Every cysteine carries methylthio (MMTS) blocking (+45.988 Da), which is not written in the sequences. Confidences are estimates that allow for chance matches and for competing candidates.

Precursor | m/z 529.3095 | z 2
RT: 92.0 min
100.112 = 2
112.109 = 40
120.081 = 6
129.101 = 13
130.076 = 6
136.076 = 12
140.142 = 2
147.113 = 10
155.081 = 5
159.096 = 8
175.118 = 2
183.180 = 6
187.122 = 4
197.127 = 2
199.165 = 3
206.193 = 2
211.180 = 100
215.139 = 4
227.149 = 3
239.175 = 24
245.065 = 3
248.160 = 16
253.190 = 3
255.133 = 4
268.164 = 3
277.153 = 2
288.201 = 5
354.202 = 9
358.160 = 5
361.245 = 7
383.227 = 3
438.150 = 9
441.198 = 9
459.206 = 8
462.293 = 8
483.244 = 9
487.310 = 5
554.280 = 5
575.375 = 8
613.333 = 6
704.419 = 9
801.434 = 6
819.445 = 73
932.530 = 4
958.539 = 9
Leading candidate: [Delta:H(2)C(2)]-VLDELTLTK
Reliability: leaning, 75%
Identified fragments:
100.112 = 2 ?
112.109 = 40 ?
120.081 = 6 ?
129.101 = 13 y1-H2O
130.076 = 6 ?
136.076 = 12 ?
140.142 = 2 ?
147.113 = 10 y1
155.081 = 5 ?
159.096 = 8 ?
175.118 = 2 ?
183.180 = 6 ?
187.122 = 4 ?
197.127 = 2 internal LT-H2O
199.165 = 3 ?
206.193 = 2 ?
211.180 = 100 a2
215.139 = 4 internal LT
227.149 = 3 ?
239.175 = 24 b2
245.065 = 3 ?
248.160 = 16 y2
253.190 = 3 ?
255.133 = 4 ?
268.164 = 3 ?
277.153 = 2 ?
288.201 = 5 ?
354.202 = 9 b3
358.160 = 5 internal LDE
361.245 = 7 y3
383.227 = 3 ?
438.150 = 9 ?
441.198 = 9 ?
459.206 = 8 internal DELT
462.293 = 8 y4
483.244 = 9 b4
487.310 = 5 ?
554.280 = 5 ?
575.375 = 8 y5
613.333 = 6 ?
704.419 = 9 y6
801.434 = 6 y7-H2O
819.445 = 73 y7
932.530 = 4 y8
958.539 = 9 ?

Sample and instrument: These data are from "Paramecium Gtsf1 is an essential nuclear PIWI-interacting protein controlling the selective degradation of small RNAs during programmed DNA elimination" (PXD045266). Sample source (organism): Paramecium triaurelia. Recorded for this sample: strain: 51; material: whole cells; time: about 1.5 h before onset of autogamy; extract: anti-FLAG immunoprecipitation. Digestion enzyme: trypsin. The instrument in this experiment was LTQ Orbitrap Elite.